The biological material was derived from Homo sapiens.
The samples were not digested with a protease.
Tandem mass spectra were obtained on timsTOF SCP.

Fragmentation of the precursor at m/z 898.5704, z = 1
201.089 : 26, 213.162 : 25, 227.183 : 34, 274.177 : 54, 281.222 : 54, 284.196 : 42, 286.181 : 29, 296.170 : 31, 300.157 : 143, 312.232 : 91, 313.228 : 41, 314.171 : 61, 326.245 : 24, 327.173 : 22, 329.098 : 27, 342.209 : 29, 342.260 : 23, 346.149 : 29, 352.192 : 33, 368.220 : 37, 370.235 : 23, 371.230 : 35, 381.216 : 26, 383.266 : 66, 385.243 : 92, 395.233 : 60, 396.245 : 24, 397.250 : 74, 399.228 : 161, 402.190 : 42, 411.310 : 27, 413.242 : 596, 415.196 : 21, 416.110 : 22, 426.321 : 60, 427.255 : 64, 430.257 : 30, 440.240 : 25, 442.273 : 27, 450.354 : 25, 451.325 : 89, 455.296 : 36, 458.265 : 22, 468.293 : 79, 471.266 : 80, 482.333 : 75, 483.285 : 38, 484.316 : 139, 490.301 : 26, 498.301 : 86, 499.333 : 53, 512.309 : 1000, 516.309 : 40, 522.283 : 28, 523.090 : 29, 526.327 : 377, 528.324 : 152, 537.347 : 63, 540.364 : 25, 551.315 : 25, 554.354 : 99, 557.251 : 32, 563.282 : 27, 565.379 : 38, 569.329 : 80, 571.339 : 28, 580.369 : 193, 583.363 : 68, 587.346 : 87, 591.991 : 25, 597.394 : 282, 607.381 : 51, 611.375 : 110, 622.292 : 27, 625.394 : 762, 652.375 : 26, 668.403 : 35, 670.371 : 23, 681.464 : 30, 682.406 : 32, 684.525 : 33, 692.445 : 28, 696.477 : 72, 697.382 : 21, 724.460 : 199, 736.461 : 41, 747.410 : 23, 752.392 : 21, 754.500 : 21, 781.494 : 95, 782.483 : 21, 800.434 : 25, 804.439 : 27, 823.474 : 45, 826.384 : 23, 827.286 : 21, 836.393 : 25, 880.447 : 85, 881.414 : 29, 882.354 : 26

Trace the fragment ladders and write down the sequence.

The precursor has m/z 898.5704 and charge 1+, which gives a neutral mass of 897.563 Da.

y ions read from the C-terminal end; the starting point is water plus a proton (19.018):
y(n) 274.177: +255.159 = possibly R + V
y(n) 516.309: +242.132 = possibly E + L/I, or K + N
y(n) 587.346: +71.037 = A
From the final y ion to the whole peptide (MH+): 311.22 = residues not identified by this step

b ladder from the N-terminus, baseline proton = 1.007:
b2 213.162: +212.155 = possibly L/I + V
b3 312.232: +99.070 = V
b4 383.266: +71.034 = A
b5 512.309: +129.043 = E
b6 625.394: +113.085 = L/I
b7 724.460: +99.066 = V
b8 781.494: +57.034 = G
Final b -> MH+ less water: 99.07 = V

From these steps alone: (212.155 Da)VAELVGV. Mass does not tell L from I, so L stands for either.

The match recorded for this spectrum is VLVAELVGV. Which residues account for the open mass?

212.155: VL, 212.152 by calculation
Calculated mass 897.554 Da; observed 897.563 Da.

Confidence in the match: secure, 99%
Peak identities: 512.309 b5, 625.394 b6, 413.242 internal LVAE, 597.394 a6, 724.460 b7, 399.228 internal ELVG, 300.157 internal VAE, 484.316 a5, 781.494 b8, 312.232 b3, 587.346 y6, 498.301 y5-H2O, 569.329 y6-H2O, 696.477 a7, 383.266 b4, 314.171 internal AEL, 274.177 y3, 607.381 b6-H2O, 284.196 internal LVA, 516.309 y5, 668.403 y7-H2O, 342.209 internal ELV, 213.162 b2